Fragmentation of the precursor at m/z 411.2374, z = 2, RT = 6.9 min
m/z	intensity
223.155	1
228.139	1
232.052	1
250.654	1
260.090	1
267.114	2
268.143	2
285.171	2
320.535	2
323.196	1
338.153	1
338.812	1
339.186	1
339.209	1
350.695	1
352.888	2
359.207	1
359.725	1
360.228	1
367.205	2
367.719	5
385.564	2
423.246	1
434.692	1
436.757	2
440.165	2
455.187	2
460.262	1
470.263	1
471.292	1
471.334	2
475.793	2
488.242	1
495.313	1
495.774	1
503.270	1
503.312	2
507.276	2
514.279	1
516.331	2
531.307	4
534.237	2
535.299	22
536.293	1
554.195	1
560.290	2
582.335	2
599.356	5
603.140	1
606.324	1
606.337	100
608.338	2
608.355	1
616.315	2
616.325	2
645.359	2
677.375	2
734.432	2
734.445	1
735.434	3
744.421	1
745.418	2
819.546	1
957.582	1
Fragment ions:
535.299,y5
606.337,y6 +A
734.432,y7 +K
367.719,y7²⁺
250.654,b5²⁺
599.356,b6 +V
359.207,y7-NH3²⁺
582.335,b6-NH3
Shortlist:
* SKAGRVFG | almost certain
Molecular formula: C36H60N12O10
Monoisotopic mass: 820.4555 Da
Precursor mass error: +5.7 ppm
Bonds covered: 5 of 7
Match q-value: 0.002
Taxon: Mus musculus

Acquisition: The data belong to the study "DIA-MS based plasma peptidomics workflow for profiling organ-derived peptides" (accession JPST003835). The sample analysed here came from Mus musculus. The sample: material: liver; extract: endogenous peptide extract. A protease was not used on the sample before the peptides were measured. The instrument was timsTOF HT.